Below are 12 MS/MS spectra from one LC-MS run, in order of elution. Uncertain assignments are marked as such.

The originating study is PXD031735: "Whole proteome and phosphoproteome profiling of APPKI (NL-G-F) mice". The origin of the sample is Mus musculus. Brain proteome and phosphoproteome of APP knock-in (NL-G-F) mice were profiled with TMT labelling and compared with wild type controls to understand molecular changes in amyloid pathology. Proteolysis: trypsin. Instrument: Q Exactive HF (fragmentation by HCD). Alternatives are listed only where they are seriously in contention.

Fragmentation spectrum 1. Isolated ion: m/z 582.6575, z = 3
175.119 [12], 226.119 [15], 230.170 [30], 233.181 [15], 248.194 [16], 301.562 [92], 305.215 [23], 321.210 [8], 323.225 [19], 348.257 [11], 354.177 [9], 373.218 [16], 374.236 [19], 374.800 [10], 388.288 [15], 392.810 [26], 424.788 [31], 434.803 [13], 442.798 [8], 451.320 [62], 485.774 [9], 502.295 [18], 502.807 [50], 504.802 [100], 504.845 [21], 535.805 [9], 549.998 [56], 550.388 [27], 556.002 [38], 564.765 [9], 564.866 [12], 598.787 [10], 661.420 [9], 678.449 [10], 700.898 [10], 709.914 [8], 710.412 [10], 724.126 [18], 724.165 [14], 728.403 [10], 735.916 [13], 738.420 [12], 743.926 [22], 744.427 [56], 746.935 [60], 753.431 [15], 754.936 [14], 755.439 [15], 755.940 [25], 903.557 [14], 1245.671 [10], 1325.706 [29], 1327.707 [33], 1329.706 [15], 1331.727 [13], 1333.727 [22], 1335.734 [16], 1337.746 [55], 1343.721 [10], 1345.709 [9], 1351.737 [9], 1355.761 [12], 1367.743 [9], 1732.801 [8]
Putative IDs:
* (tmtpro)-S(ph)QSRPQQVK(tmtpro): 85%
* (tmtpro)-SQS(ph)RPQQVK(tmtpro): 10%
The site of the modification is ambiguous.
Modified residues: a TMTpro tag on the N-terminus, phosphorylation on S1 and a TMTpro tag on K9
Monoisotopic mass: 1744.9482 Da
Explained intensity: 18%
Assignments (best match):
* 451.320 = y1
* 550.388 = y2
* 678.449 = y3
* 903.557 = y5
* 598.787 = b7++
* 661.420 = y3-NH3
* 502.295 = b2-H3PO4
* 373.218 = b4-H3PO4++
* 485.774 = b6-H3PO4++
* 549.998 = p-H3PO4+++
* 305.215 = whole tag

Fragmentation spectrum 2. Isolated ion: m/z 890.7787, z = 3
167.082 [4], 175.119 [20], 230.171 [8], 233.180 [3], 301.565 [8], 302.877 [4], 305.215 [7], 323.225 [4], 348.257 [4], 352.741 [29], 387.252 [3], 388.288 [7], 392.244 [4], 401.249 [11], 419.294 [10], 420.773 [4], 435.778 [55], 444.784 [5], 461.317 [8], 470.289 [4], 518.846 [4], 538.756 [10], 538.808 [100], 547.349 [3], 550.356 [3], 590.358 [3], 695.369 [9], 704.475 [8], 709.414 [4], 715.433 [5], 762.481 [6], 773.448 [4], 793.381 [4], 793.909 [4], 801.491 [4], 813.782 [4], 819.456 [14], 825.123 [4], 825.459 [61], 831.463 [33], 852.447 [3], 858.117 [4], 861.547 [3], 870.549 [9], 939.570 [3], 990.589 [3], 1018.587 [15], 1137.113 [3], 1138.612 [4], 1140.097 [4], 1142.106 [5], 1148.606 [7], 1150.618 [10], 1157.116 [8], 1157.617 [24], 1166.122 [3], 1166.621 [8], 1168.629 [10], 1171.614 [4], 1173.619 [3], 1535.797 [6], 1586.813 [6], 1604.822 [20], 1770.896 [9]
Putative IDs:
* (tmtpro)-RETVVESQSSQS(ph)PS(ph)PK(tmtpro)R: 65%
* (tmtpro)-RETVVESQSS(ph)QSPS(ph)PK(tmtpro)R: 15%
* (tmtpro)-RETVVESQS(ph)SQSPS(ph)PK(tmtpro)R: 10%
* (tmtpro)-RETVVES(ph)QSSQSPS(ph)PK(tmtpro)R: 5%
The site of the modification is ambiguous.
Assignments (best match):
* 175.119 = y1
* 704.475 = y3
* 352.741 = y3++
* 461.317 = b1
* 590.358 = b2
* 1018.587 = b6
* 1535.797 = b11
* 387.252 = y4-H3PO4++
* 870.549 = y5-H3PO4
* 435.778 = y5-H3PO4++
* 773.448 = b4-NH3
* 695.369 = b10-H2O++
* 1604.822 = b12-H3PO4
* 990.589 = a6
* 858.117 = p-H3PO4+++
* 305.215 = whole tag

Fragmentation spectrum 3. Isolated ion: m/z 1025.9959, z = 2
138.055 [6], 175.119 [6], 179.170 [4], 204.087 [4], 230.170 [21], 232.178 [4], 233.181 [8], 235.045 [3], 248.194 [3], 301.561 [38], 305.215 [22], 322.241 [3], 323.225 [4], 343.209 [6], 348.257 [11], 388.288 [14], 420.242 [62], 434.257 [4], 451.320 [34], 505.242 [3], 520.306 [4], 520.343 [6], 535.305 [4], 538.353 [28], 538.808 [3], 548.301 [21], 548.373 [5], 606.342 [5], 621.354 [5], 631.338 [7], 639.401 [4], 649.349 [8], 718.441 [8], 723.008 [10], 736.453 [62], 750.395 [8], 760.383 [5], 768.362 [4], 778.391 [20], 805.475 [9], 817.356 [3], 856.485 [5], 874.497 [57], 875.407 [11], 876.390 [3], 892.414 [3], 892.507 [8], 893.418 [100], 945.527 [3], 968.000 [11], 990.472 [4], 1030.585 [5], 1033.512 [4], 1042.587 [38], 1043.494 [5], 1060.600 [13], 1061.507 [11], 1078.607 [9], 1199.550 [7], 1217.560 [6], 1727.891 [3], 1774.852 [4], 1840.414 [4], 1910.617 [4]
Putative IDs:
* (tmtpro)-DQTEDPASS(ph)PTSK(tmtpro): 95%
* (tmtpro)-DQTEDPAS(ph)SPTSK(tmtpro): 5%
The site of the modification is ambiguous.
Modified residues: a TMTpro tag on the N-terminus, phosphorylation on S9 and a TMTpro tag on K13
Monoisotopic mass: 2049.9753 Da
Explained intensity: 60%
Assignments (best match):
* 451.320 = y1
* 538.353 = y2
* 639.401 = y3
* 736.453 = y4
* 420.242 = b1
* 548.301 = b2
* 649.349 = b3
* 778.391 = b4
* 893.418 = b5
* 990.472 = b6
* 1061.507 = b7
* 520.343 = y2-H2O
* 718.441 = y4-H2O
* 805.475 = y5-H3PO4
* 892.507 = y6-H3PO4
* 1060.600 = y8-H3PO4
* 631.338 = b3-H2O
* 760.383 = b4-H2O
* 875.407 = b5-H2O
* 876.390 = b5-NH3
* 1043.494 = b7-H2O
* 1217.560 = b9-H3PO4
* 520.306 = a2
* 621.354 = a3
* 750.395 = a4
* 1033.512 = a7
* 305.215 = whole tag

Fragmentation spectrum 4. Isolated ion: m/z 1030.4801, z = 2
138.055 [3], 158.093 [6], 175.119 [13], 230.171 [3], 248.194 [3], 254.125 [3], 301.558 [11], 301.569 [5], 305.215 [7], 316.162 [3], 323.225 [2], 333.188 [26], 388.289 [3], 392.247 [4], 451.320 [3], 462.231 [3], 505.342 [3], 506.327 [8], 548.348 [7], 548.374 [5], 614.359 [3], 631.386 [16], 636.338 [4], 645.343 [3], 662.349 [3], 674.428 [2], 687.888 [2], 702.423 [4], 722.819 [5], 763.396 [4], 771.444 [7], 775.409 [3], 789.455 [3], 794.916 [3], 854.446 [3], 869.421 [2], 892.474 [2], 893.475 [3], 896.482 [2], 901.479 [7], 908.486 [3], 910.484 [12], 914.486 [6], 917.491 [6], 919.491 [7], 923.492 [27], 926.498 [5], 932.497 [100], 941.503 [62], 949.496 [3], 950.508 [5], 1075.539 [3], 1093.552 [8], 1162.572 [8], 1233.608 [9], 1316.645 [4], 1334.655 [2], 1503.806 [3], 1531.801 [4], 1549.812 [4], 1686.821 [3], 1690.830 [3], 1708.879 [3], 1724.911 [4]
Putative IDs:
* (tmtpro)-SRT(ph)AS(ph)GSSVTSLEGTR: 40%
* (tmtpro)-SRT(ph)ASGS(ph)SVTSLEGTR: 35%
* (tmtpro)-S(ph)RTAS(ph)GSSVTSLEGTR: 5%
The site of the modification is ambiguous.
Assignments (best match):
* 175.119 = y1
* 333.188 = y3
* 462.231 = y4
* 662.349 = y6
* 763.396 = y7
* 949.496 = y9
* 1093.552 = y11
* 392.247 = b1
* 548.348 = b2
* 158.093 = y1-NH3
* 316.162 = y3-NH3
* 1075.539 = y11-H2O
* 1162.572 = y12-H3PO4
* 1233.608 = y13-H3PO4
* 631.386 = b3-H3PO4
* 702.423 = b4-H3PO4
* 869.421 = b5-H3PO4
* 305.215 = whole tag

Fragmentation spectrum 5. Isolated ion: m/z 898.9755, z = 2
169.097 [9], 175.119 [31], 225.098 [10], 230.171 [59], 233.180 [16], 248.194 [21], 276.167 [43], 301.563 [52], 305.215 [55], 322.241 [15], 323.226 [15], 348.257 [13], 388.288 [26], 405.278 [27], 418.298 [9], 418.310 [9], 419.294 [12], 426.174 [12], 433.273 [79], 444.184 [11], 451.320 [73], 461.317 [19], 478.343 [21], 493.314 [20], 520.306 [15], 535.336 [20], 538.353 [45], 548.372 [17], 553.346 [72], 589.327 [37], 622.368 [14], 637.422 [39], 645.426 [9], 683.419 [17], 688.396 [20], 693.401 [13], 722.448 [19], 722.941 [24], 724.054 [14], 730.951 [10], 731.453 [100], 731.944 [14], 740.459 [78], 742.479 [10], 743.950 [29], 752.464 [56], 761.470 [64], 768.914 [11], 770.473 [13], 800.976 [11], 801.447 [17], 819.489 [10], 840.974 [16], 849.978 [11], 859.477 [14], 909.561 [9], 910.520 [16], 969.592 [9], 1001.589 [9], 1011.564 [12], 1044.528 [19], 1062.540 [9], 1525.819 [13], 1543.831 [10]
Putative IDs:
* (tmtpro)-QSS(ph)VTGTDVSK(tmtpro): 90%
Modified residues: a TMTpro tag on the N-terminus, phosphorylation on S3 and a TMTpro tag on K11
Monoisotopic mass: 1795.9214 Da
Explained intensity: 27%
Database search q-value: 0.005
Assignments:
* 451.320 = y1
* 538.353 = y2
* 637.422 = y3
* 910.520 = y6
* 1011.564 = y7
* 433.273 = b1
* 520.306 = b2
* 589.327 = b3-H3PO4
* 688.396 = b4-H3PO4
* 1062.540 = b8-H3PO4
* 405.278 = a1
* 849.978 = p-H3PO4++
* 305.215 = whole tag

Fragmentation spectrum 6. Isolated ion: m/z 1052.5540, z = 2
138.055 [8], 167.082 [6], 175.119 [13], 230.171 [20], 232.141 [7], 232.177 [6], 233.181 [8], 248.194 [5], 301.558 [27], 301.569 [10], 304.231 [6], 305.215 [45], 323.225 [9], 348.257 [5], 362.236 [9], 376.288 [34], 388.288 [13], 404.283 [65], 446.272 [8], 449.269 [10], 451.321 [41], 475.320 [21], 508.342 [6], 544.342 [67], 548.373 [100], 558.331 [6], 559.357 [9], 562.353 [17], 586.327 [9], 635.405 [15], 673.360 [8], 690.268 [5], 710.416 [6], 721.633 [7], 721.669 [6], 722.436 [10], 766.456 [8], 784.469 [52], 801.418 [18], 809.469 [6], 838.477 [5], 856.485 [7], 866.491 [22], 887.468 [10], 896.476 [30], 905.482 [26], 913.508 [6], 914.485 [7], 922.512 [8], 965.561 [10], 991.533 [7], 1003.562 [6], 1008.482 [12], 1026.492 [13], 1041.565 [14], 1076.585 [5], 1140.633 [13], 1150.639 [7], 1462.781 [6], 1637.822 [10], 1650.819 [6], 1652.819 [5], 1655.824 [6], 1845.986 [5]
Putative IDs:
* (tmtpro)-VAS(ph)PSQGQVGSSSPK(tmtpro): 85%
* (tmtpro)-VASPS(ph)QGQVGSSSPK(tmtpro): 15%
The site of the modification is ambiguous.
Modified residues: a TMTpro tag on the N-terminus, phosphorylation on S3 and a TMTpro tag on K15
Monoisotopic mass: 2103.0858 Da
Explained intensity: 51%
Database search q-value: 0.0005
Assignments (best match):
* 451.321 = y1
* 548.373 = y2
* 635.405 = y3
* 722.436 = y4
* 809.469 = y5
* 866.491 = y6
* 965.561 = y7
* 1150.639 = y9
* 1462.781 = y12
* 404.283 = b1
* 475.320 = b2
* 1076.585 = y8-NH3
* 544.342 = b3-H3PO4
* 856.485 = b6-H3PO4
* 913.508 = b7-H3PO4
* 1041.565 = b8-H3PO4
* 1140.633 = b9-H3PO4
* 376.288 = a1
* 1003.562 = p-H3PO4++
* 305.215 = whole tag

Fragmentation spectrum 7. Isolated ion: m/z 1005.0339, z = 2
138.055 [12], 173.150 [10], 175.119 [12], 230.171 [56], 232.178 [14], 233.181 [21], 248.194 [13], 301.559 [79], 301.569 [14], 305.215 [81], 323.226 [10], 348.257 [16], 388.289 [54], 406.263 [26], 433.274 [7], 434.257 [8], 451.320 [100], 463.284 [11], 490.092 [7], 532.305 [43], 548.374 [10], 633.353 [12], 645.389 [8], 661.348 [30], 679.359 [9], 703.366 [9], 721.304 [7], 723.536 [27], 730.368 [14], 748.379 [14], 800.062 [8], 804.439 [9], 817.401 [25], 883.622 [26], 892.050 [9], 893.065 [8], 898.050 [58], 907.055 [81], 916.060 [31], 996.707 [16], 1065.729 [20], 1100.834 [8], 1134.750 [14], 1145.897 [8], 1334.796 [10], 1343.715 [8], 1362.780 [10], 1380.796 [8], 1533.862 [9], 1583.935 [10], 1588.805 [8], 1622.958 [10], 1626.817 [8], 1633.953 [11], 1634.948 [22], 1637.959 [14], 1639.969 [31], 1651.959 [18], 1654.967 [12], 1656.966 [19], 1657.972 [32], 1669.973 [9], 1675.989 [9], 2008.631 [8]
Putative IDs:
* (tmtpro)-TGSES(ph)S(ph)LK(tmtpro)K(tmtpro): 90%
* (tmtpro)-TGS(ph)ESS(ph)LK(tmtpro)K(tmtpro): 10%
The site of the modification is ambiguous.
Modified residues: a TMTpro tag on the N-terminus, phosphorylation on S5, phosphorylation on S6, a TMTpro tag on K8 and a TMTpro tag on K9
Monoisotopic mass: 2008.0465 Da
Explained intensity: 28%
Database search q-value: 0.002
Assignments (best match):
* 451.320 = y1
* 883.622 = y2
* 996.707 = y3
* 406.263 = b1
* 463.284 = b2
* 679.359 = b4
* 1065.729 = y4-H3PO4
* 532.305 = b3-H2O
* 661.348 = b4-H2O
* 748.379 = b5-H3PO4
* 305.215 = whole tag

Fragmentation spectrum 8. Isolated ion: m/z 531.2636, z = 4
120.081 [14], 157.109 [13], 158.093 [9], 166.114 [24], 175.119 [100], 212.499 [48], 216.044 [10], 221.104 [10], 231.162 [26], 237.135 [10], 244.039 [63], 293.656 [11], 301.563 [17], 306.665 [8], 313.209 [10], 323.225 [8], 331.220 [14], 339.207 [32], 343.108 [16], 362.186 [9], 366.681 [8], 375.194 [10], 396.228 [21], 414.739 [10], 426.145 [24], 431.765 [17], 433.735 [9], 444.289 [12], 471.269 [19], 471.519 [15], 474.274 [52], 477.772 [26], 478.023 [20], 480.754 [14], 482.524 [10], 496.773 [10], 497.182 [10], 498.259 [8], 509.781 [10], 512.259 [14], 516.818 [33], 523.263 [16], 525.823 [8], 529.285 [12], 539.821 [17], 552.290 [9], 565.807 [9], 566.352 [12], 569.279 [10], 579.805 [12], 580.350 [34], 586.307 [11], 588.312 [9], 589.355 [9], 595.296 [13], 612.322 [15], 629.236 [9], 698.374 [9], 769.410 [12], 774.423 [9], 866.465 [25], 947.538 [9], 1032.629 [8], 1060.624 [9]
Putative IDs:
* (tmtpro)-RFS(ph)NVGLVHTS(ph)ERR: 90%
* (tmtpro)-RFS(ph)NVGLVHT(ph)SERR: 10%
The site of the modification is ambiguous.
Modified residues: a TMTpro tag on the N-terminus, phosphorylation on S3 and phosphorylation on S11
Monoisotopic mass: 2121.0206 Da
Explained intensity: 40%
Assignments (best match):
* 175.119 = y1
* 331.220 = y2
* 166.114 = y2++
* 231.162 = b1++
* 523.263 = b6++
* 579.805 = b7++
* 157.109 = y1-H2O
* 158.093 = y1-NH3
* 313.209 = y2-H2O
* 529.285 = y4-H3PO4
* 866.465 = y7-H3PO4
* 433.735 = y7-H3PO4++
* 339.207 = b3-H3PO4++
* 396.228 = b4-H3PO4++
* 947.538 = b6-H3PO4
* 474.274 = b6-H3PO4++
* 1060.624 = b7-H3PO4
* 580.350 = b8-H3PO4++
* 120.081 = imm(F)

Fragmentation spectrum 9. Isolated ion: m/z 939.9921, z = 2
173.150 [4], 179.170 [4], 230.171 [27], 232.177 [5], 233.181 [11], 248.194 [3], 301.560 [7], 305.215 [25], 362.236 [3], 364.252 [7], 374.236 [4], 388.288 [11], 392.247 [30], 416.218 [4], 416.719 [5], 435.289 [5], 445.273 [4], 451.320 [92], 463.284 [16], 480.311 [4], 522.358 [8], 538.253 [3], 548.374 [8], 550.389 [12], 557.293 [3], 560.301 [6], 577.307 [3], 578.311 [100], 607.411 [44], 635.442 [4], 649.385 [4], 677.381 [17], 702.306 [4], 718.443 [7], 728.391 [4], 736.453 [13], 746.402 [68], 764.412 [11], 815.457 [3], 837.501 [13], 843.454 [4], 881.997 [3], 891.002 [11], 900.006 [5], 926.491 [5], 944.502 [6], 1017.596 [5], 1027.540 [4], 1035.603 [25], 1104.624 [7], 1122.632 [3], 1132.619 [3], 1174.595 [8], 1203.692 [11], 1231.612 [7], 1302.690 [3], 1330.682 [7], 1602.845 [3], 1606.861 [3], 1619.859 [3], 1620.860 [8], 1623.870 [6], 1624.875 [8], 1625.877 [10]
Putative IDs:
* (tmtpro)-SADVS(ph)PTTEGVK(tmtpro): 98%
Modified residues: a TMTpro tag on the N-terminus, phosphorylation on S5 and a TMTpro tag on K12
Monoisotopic mass: 1877.9633 Da
Explained intensity: 72%
Assignments:
* 451.320 = y1
* 550.389 = y2
* 607.411 = y3
* 736.453 = y4
* 837.501 = y5
* 1035.603 = y7
* 392.247 = b1
* 463.284 = b2
* 578.311 = b3
* 677.381 = b4
* 718.443 = y4-H2O
* 1017.596 = y7-H2O
* 1104.624 = y8-H3PO4
* 1203.692 = y9-H3PO4
* 445.273 = b2-H2O
* 560.301 = b3-H2O
* 746.402 = b5-H3PO4
* 843.454 = b6-H3PO4
* 944.502 = b7-H3PO4
* 1174.595 = b9-H3PO4
* 1231.612 = b10-H3PO4
* 1330.682 = b11-H3PO4
* 364.252 = a1
* 435.289 = a2
* 649.385 = a4
* 891.002 = p-H3PO4++
* 305.215 = whole tag

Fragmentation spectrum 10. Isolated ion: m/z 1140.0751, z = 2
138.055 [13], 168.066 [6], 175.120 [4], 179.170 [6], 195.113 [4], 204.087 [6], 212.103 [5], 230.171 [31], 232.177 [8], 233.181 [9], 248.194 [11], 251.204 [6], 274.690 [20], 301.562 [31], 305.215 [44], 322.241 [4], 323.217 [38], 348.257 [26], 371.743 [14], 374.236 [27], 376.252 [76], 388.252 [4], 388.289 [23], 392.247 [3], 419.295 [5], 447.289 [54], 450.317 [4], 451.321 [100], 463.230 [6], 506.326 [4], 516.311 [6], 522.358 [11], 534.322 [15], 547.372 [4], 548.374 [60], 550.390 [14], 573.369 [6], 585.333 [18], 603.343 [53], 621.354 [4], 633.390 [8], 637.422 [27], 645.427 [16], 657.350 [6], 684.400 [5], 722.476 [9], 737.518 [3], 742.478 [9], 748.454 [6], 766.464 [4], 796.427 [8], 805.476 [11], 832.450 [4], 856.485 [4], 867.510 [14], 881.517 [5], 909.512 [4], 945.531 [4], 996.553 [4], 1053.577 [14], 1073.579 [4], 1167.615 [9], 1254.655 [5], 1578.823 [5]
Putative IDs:
* (tmtpro)-AASSPNLS(ph)NGETESVK(tmtpro): 60%
* (tmtpro)-AASS(ph)PNLSNGETESVK(tmtpro): 40%
The site of the modification is ambiguous.
Assignments (best match):
* 451.321 = y1
* 550.390 = y2
* 637.422 = y3
* 766.464 = y4
* 867.510 = y5
* 996.553 = y6
* 1053.577 = y7
* 1167.615 = y8
* 376.252 = b1
* 447.289 = b2
* 534.322 = b3
* 621.354 = b4
* 832.450 = b6
* 945.531 = b7
* 748.454 = y4-H2O
* 516.311 = b3-H2O
* 603.343 = b4-H2O
* 348.257 = a1
* 419.295 = a2
* 506.326 = a3
* 212.103 = int. PN
* 305.215 = whole tag

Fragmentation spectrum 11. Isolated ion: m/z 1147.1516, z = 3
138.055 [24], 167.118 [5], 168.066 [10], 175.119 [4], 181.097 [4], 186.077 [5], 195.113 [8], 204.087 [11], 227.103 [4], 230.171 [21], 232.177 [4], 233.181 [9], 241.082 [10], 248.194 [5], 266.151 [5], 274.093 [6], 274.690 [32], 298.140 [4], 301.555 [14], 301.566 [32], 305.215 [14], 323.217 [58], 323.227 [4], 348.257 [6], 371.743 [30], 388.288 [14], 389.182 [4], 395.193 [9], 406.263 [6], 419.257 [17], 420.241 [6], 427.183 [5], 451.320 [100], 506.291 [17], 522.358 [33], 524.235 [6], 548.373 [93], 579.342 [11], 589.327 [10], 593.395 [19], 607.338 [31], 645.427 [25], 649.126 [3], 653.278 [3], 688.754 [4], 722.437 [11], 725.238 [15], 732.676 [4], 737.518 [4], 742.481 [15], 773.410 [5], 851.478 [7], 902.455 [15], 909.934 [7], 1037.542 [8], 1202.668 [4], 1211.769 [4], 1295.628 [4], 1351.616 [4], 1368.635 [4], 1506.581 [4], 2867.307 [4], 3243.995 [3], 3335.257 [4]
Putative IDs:
* (tmtpro)-NSTPS(ph)EPDS(ph)GQGPPAEEEEGEEEAAK(tmtpro): 90%
Modified residues: a TMTpro tag on the N-terminus, phosphorylation on S5, phosphorylation on S9 and a TMTpro tag on K26
Monoisotopic mass: 3438.4522 Da
Explained intensity: 39%
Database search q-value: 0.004
Assignments:
* 451.320 = y1
* 522.358 = y2
* 593.395 = y3
* 722.437 = y4
* 851.478 = y5
* 1037.542 = y7
* 1295.628 = y9
* 909.934 = y14++
* 419.257 = b1
* 506.291 = b2
* 607.338 = b3
* 589.327 = b3-H2O
* 773.410 = b5-H3PO4
* 902.455 = b6-H3PO4
* 579.342 = a3
* 266.151 = int. PPA
* 298.140 = int. PAE
* 395.193 = int. PPAE
* 427.183 = int. PAEE
* 524.235 = int. PPAEE
* 653.278 = int. PPAEEE
* 305.215 = whole tag

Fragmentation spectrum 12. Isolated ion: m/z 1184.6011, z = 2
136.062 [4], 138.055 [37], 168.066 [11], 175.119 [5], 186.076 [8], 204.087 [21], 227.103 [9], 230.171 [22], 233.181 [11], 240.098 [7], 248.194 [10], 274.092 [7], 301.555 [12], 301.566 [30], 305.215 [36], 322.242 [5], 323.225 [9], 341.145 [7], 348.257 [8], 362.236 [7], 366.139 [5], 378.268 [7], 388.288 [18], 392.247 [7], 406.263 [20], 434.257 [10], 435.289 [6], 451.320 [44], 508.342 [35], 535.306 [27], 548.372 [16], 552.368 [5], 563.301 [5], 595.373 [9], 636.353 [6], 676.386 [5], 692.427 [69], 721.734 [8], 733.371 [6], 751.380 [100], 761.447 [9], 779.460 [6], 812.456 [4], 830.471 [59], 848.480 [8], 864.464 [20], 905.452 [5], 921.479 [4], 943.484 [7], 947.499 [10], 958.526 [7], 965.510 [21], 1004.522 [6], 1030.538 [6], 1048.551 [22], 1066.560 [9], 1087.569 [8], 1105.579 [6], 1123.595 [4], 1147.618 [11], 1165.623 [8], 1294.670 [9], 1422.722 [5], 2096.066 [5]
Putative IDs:
* (tmtpro)-TETDITTVEQS(ph)SPSGK(tmtpro): 55%
* (tmtpro)-TETDITTVEQSS(ph)PSGK(tmtpro): 35%
The site of the modification is ambiguous.
Assignments (best match):
* 451.320 = y1
* 508.342 = y2
* 595.373 = y3
* 692.427 = y4
* 779.460 = y5
* 406.263 = b1
* 535.306 = b2
* 636.353 = b3
* 751.380 = b4
* 864.464 = b5
* 965.510 = b6
* 1066.560 = b7
* 1165.623 = b8
* 1294.670 = b9
* 1422.722 = b10
* 761.447 = y5-H2O
* 848.480 = y6-H3PO4
* 1105.579 = y8-H3PO4
* 733.371 = b4-H2O
* 947.499 = b6-H2O
* 1048.551 = b7-H2O
* 1147.618 = b8-H2O
* 378.268 = a1
* 305.215 = whole tag